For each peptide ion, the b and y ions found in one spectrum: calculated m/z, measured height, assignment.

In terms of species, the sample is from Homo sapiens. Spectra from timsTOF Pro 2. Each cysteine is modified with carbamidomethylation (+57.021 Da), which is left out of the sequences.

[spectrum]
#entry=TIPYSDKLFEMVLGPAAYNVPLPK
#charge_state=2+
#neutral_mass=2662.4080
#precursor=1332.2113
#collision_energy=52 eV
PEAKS
454.302 / 52 y4, 553.371 / 26 y5, 830.477 / 24 y7, 918.493 / 48 b8, 1065.562 / 20 b9
1069.604 / 56 y10, 1126.625 / 100 y11, 1194.604 / 44 b10, 1239.710 / 58 y12, 1338.778 / 100 y13
1424.713 / 40 b12, 1469.818 / 24 y14, 1537.797 / 50 b13

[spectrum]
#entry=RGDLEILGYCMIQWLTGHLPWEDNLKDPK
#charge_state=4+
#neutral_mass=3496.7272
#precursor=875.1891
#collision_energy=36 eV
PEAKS
244.166 / 56 y2, 399.229 / 34 b7++, 509.272 / 71 b9++, 571.283 / 12 b5, 589.287 / 22 b10++
654.807 / 30 b11++, 684.367 / 100 b6, 714.414 / 40 y6, 746.383 / 30 y12++, 774.894 / 56 y13++
797.452 / 48 b7, 854.473 / 35 b8, 881.960 / 29 y15++, 958.484 / 31 y8, 974.999 / 49 y16++
975.484 / 49 b16++, 1039.029 / 39 y17++, 1095.571 / 23 y18++, 1144.563 / 24 y9, 1161.091 / 12 y19++
1177.567 / 43 b10, 1241.106 / 87 y20++, 1308.608 / 32 b11, 1322.638 / 68 y21++, 1407.691 / 33 y23++

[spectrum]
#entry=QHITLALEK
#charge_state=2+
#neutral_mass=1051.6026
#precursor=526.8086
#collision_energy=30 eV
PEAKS
276.155 / 44 y2, 379.209 / 55 b3, 389.239 / 38 y3, 460.277 / 77 y4, 573.361 / 100 y5
664.378 / 29 b6, 674.408 / 89 y6, 777.462 / 52 b7, 787.492 / 60 y7, 924.551 / 18 y8

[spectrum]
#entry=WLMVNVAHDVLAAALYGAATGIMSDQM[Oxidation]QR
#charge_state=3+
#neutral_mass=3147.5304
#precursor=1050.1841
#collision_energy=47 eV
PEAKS
300.171 / 29 b2, 303.178 / 14 y2, 450.213 / 65 y3, 476.247 / 85 b8++, 578.271 / 74 y4
583.295 / 40 b10++, 591.766 / 54 y10++, 639.837 / 39 b11++, 675.355 / 49 b12++, 691.314 / 43 y13++
693.298 / 32 y5, 710.874 / 74 b13++, 743.391 / 33 b6, 746.392 / 57 b14++, 780.331 / 15 y6
802.935 / 62 b15++, 911.371 / 100 y7, 948.495 / 17 b18++, 1024.455 / 15 y8, 1034.538 / 14 b20++
1063.049 / 49 b21++, 1081.476 / 29 y9, 1165.582 / 56 b10, 1182.524 / 29 y10, 1253.561 / 54 y11
1278.666 / 31 b11, 1324.598 / 15 y12, 1381.620 / 76 y13

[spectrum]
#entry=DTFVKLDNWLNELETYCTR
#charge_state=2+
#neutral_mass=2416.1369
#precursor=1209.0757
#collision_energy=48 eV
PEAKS
217.082 / 100 b2, 463.219 / 67 b4, 599.261 / 19 y4, 819.425 / 20 b7, 1298.604 / 76 y10

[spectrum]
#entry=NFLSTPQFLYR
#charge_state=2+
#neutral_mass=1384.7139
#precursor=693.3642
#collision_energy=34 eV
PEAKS
262.119 / 21 b2, 338.182 / 4 y2, 375.203 / 37 b3, 451.266 / 13 y3, 462.235 / 10 b4
563.282 / 5 b5, 598.335 / 20 y4, 726.393 / 9 y5, 788.394 / 6 b7, 823.446 / 88 y6
924.494 / 11 y7, 1011.526 / 100 y8, 1124.610 / 19 y9

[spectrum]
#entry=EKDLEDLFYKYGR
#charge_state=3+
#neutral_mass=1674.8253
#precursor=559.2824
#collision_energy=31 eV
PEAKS
258.145 / 8 b2, 262.153 / 67 y4++, 343.685 / 48 y5++, 395.204 / 33 y3, 417.219 / 41 y6++
473.761 / 60 y7++, 523.299 / 100 y4, 531.274 / 46 y8++, 595.796 / 40 y9++, 615.298 / 36 b5
652.338 / 21 y10++, 686.362 / 53 y5, 709.851 / 43 y11++, 730.325 / 19 b6, 833.430 / 50 y6
843.409 / 9 b7, 946.515 / 9 y7, 1061.542 / 53 y8

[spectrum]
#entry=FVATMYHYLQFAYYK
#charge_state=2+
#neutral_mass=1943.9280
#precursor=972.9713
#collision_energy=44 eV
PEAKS
247.144 / 42 b2, 310.176 / 46 y2, 419.229 / 98 b4, 473.239 / 60 y3, 544.277 / 42 y4
550.269 / 88 b5, 819.404 / 100 y6, 850.392 / 85 b7, 932.488 / 56 y7, 1013.455 / 71 b8
1095.551 / 21 y8, 1232.610 / 31 y9, 1395.673 / 90 y10

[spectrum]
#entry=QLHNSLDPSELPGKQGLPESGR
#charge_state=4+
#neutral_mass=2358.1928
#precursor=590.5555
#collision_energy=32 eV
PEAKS
319.172 / 31 y3, 448.215 / 39 y4, 545.268 / 43 y5, 563.304 / 33 y11++, 619.846 / 67 y12++
715.373 / 37 y7, 776.410 / 100 y15++, 808.395 / 61 b7, 843.432 / 13 y8, 890.465 / 52 y17++
1125.601 / 29 y11, 1234.606 / 13 b11

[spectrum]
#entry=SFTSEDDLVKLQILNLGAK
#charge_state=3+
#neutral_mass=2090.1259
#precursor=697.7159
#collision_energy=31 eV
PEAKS
549.356 / 62 y10++, 598.890 / 100 y11++, 655.432 / 37 y12++, 728.466 / 11 y7, 770.459 / 27 y14++
834.980 / 52 y15++, 878.496 / 28 y16++, 929.020 / 63 y17++, 969.609 / 28 y9, 1002.554 / 84 y18++
1097.704 / 11 y10

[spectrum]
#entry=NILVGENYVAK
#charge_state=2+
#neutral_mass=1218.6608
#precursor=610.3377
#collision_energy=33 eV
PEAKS
228.134 / 100 b2, 317.218 / 41 y3, 341.218 / 69 b3, 440.287 / 66 b4, 480.282 / 21 y4
497.308 / 93 b5, 594.325 / 72 y5, 723.367 / 41 y6, 780.389 / 71 y7, 879.457 / 69 y8
992.541 / 84 y9, 1002.525 / 21 b9

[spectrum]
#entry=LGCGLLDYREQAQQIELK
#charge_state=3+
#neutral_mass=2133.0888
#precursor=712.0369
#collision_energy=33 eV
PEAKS
331.143 / 100 b3, 388.165 / 38 b4, 389.239 / 15 y3, 501.249 / 85 b5, 502.324 / 18 y4
614.333 / 46 b6, 621.844 / 66 y10++, 688.835 / 17 b12++, 703.375 / 66 y11++, 758.441 / 68 y6
760.889 / 83 y12++, 816.894 / 42 b14++, 817.431 / 37 y13++, 829.478 / 51 y7, 873.973 / 72 y14++
902.484 / 82 y15++, 937.957 / 94 b16++, 982.499 / 75 y16++, 1011.010 / 66 y17++, 1086.579 / 17 y9